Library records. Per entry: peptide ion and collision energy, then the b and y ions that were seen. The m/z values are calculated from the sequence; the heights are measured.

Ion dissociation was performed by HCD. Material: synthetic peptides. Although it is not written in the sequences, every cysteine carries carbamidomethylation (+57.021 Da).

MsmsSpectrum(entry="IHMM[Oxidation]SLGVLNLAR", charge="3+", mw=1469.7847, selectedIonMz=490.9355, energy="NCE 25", peak_list=[(175.119, 6, "y1"), (237.145, 2, "y4++"), (246.156, 16, "y2"), (251.150, 3, "b2"), (265.117, 2, "b4++"), (293.687, 23, "y5++"), (308.633, 8, "b5++"), (343.221, 3, "y6++"), (359.240, 22, "y3"), (365.175, 5, "b6++"), (371.732, 1, "y7++"), (382.191, 4, "b3"), (393.685, 9, "b7++"), (443.220, 6, "b8++"), (473.283, 100, "y4"), (499.762, 1, "b9++"), (529.226, 5, "b4"), (586.367, 98, "y5"), (610.828, 1, "y11++"), (613.325, 2, "b11++"), (616.258, 34, "b5"), (679.358, 1, "y12++"), (685.436, 11, "y6"), (729.342, 16, "b6"), (742.457, 69, "y7"), (786.364, 69, "b7"), (885.432, 59, "b8"), (998.516, 4, "b9")])

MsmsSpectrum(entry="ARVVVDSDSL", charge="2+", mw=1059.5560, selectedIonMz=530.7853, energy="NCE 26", peak_list=[(132.102, 34, "y1"), (219.134, 50, "y2"), (228.146, 3, "b2"), (320.692, 4, "b6++"), (327.214, 3, "b3"), (334.161, 4, "y3"), (364.208, 3, "b7++"), (421.193, 2, "y4"), (421.722, 7, "b8++"), (426.282, 26, "b4"), (465.238, 19, "b9++"), (525.351, 46, "b5"), (536.220, 4, "y5"), (635.288, 3, "y6"), (640.378, 35, "b6"), (727.410, 21, "b7"), (833.425, 1, "y8"), (842.437, 100, "b8"), (929.469, 63, "b9")])

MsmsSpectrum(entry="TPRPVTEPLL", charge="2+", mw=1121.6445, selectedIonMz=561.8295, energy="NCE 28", peak_list=[(132.102, 5, "y1"), (199.108, 1, "b2"), (245.186, 4, "y2"), (326.692, 1, "b6++"), (342.239, 28, "y3"), (355.209, 2, "b3"), (391.214, 12, "b7++"), (439.740, 44, "b8++"), (471.281, 1, "y4"), (496.282, 6, "b9++"), (551.330, 7, "b5"), (652.378, 8, "b6"), (768.450, 1, "y7"), (781.420, 100, "b7"), (878.473, 2, "b8"), (924.551, 1, "y8"), (991.557, 14, "b9")])

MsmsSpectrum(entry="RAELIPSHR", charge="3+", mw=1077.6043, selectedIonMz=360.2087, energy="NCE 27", peak_list=[(156.593, 1, "y2++"), (175.119, 14, "y1"), (200.109, 1, "y3++"), (228.146, 1, "b2"), (248.635, 30, "y4++"), (312.178, 6, "y2"), (357.188, 39, "b3"), (399.210, 20, "y3"), (470.272, 96, "b4"), (496.263, 100, "y4"), (583.356, 15, "b5"), (609.347, 1, "y5")])

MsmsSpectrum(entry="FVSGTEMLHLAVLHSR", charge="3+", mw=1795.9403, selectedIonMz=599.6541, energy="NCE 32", peak_list=[(175.119, 3, "y1"), (247.144, 17, "b2"), (262.151, 3, "y2"), (306.185, 1, "y5++"), (334.176, 2, "b3"), (399.210, 6, "y3"), (466.775, 8, "y8++"), (512.294, 9, "y4"), (523.317, 3, "y9++"), (588.837, 5, "y10++"), (611.362, 7, "y5"), (653.358, 4, "y11++"), (682.399, 22, "y6"), (703.882, 5, "y12++"), (732.393, 11, "y13++"), (752.328, 2, "b7"), (775.909, 100, "y14++"), (795.484, 19, "y7"), (825.443, 8, "y15++"), (932.542, 22, "y8"), (1045.626, 7, "y9"), (1176.667, 3, "y10"), (1305.710, 1, "y11")])

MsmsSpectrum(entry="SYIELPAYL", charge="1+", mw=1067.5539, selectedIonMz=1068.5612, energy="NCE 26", peak_list=[(251.103, 6, "b2"), (295.165, 14, "y2"), (364.187, 11, "b3"), (366.202, 2, "y3"), (463.255, 100, "y4"), (493.229, 42, "b4"), (576.339, 14, "y5"), (606.313, 18, "b5"), (703.366, 3, "b6"), (705.382, 1, "y6"), (774.403, 6, "b7"), (937.467, 11, "b8")])

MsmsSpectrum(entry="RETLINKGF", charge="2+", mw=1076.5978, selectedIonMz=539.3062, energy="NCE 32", peak_list=[(166.086, 12, "y1"), (223.108, 16, "y2"), (286.151, 3, "b2"), (351.203, 23, "y3"), (364.208, 1, "b6++"), (387.199, 6, "b3"), (428.256, 4, "b7++"), (456.767, 57, "b8++"), (465.246, 8, "y4"), (500.283, 52, "b4"), (578.330, 2, "y5"), (613.367, 100, "b5"), (691.414, 1, "y6"), (727.410, 87, "b6"), (855.505, 24, "b7"), (912.526, 2, "b8")])

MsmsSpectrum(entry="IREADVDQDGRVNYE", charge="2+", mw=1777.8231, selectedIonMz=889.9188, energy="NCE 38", peak_list=[(148.060, 3, "y1"), (270.192, 16, "b2"), (311.124, 15, "y2"), (399.235, 11, "b3"), (400.201, 3, "b7++"), (425.167, 3, "y3"), (470.272, 7, "b4"), (521.744, 3, "b9++"), (550.254, 3, "b10++"), (585.299, 93, "b5"), (628.305, 23, "b11++"), (677.839, 2, "b12++"), (680.336, 2, "y5"), (684.367, 13, "b6"), (734.861, 9, "b13++"), (737.358, 100, "y6"), (799.394, 80, "b7"), (816.392, 5, "b14++"), (833.377, 7, "y14++"), (852.385, 10, "y7"), (927.453, 11, "b8"), (980.443, 43, "y8"), (1042.480, 51, "b9"), (1095.470, 16, "y9"), (1099.501, 5, "b10"), (1194.539, 34, "y10"), (1309.566, 13, "y11"), (1380.603, 12, "y12"), (1509.645, 12, "y13")])

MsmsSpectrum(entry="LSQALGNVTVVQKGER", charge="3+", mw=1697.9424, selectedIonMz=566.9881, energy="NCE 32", peak_list=[(175.119, 8, "y1"), (201.123, 21, "b2"), (245.143, 1, "y4++"), (304.162, 2, "y2"), (309.172, 1, "y5++"), (329.182, 10, "b3"), (358.706, 7, "y6++"), (361.183, 18, "y3"), (400.219, 17, "b4"), (408.240, 6, "y7++"), (458.764, 19, "y8++"), (489.278, 15, "y4"), (508.298, 16, "y9++"), (513.303, 4, "b5"), (565.320, 18, "y10++"), (570.325, 1, "b6"), (593.831, 100, "y11++"), (617.337, 26, "y5"), (650.373, 67, "y12++"), (684.367, 1, "b7"), (685.891, 75, "y13++"), (716.405, 47, "y6"), (749.920, 16, "y14++"), (783.436, 1, "b8"), (793.436, 26, "y15++"), (815.473, 29, "y7"), (916.521, 63, "y8"), (1015.589, 11, "y9"), (1129.632, 5, "y10"), (1186.654, 18, "y11"), (1299.738, 5, "y12"), (1370.775, 2, "y13")])

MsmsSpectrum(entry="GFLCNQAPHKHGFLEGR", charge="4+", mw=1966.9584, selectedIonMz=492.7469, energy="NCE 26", peak_list=[(175.119, 2, "y1"), (205.097, 19, "b2"), (232.140, 5, "y2"), (318.181, 5, "b3"), (361.183, 2, "y3"), (408.212, 10, "y7++"), (416.891, 1, "y11+++"), (459.578, 1, "y12+++"), (472.259, 6, "y8++"), (478.212, 2, "b4"), (497.592, 22, "y13+++"), (540.789, 7, "y9++"), (550.935, 100, "y14+++"), (588.630, 70, "y15+++"), (589.315, 56, "y10++"), (621.336, 2, "y5"), (624.833, 15, "y11++"), (645.812, 5, "b11++"), (678.357, 9, "y6"), (688.863, 6, "y12++"), (745.884, 23, "y13++"), (815.416, 8, "y7"), (825.900, 5, "y14++")])

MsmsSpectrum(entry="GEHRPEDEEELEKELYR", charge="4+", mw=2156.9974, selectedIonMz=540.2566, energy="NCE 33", peak_list=[(175.119, 46, "y1"), (187.071, 36, "b2"), (240.619, 12, "b4++"), (324.130, 8, "b3"), (338.182, 20, "y2"), (354.706, 20, "y5++"), (411.180, 12, "b7++"), (451.266, 51, "y3"), (475.702, 12, "b8++"), (475.769, 22, "y7++"), (480.231, 23, "b4"), (560.265, 14, "y13+++"), (569.920, 14, "b14+++"), (580.309, 98, "y4"), (604.744, 100, "b10++"), (612.299, 24, "y14+++"), (657.985, 80, "y15+++"), (661.286, 28, "b11++"), (669.333, 14, "y10++"), (708.404, 51, "y5"), (725.808, 16, "b12++"), (837.446, 24, "y6"), (839.894, 11, "y13++"), (1208.481, 13, "b10")])

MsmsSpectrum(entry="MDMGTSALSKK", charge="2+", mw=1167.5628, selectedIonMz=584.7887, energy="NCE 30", peak_list=[(147.113, 10, "y1"), (247.075, 92, "b2"), (275.208, 6, "y2"), (362.240, 16, "y3"), (367.724, 1, "y7++"), (378.115, 6, "b3"), (396.235, 8, "y8++"), (435.137, 4, "b4"), (461.755, 58, "y9++"), (475.324, 10, "y4"), (519.268, 31, "y10++"), (536.184, 2, "b5"), (546.361, 11, "y5"), (633.393, 31, "y6"), (694.253, 1, "b7"), (734.441, 25, "y7"), (791.462, 100, "y8"), (807.338, 1, "b8"), (922.503, 70, "y9"), (1037.530, 57, "y10")])

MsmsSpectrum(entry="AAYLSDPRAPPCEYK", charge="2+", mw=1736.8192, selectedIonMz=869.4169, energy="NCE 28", peak_list=[(147.113, 5, "y1"), (306.145, 32, "b3"), (310.176, 22, "y2"), (419.229, 16, "b4"), (559.277, 80, "y9++"), (621.288, 32, "b6"), (793.355, 17, "y6"), (798.380, 21, "y13++"), (945.479, 7, "b9"), (1117.546, 100, "y9"), (1428.658, 8, "b13")])

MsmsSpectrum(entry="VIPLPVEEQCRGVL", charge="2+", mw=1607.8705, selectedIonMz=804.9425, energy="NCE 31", peak_list=[(213.160, 18, "b2"), (231.170, 1, "y2"), (310.213, 15, "b3"), (423.297, 2, "b4"), (444.293, 2, "y4"), (495.737, 1, "y8++"), (545.271, 1, "y9++"), (593.798, 93, "y10++"), (604.324, 5, "y5"), (650.340, 7, "y11++"), (689.861, 1, "b12++"), (698.866, 12, "y12++"), (732.382, 8, "y6"), (755.408, 2, "y13++"), (861.425, 12, "y7"), (990.467, 26, "y8"), (1089.536, 9, "y9"), (1186.589, 100, "y10"), (1299.673, 5, "y11"), (1378.715, 1, "b12"), (1396.725, 29, "y12")])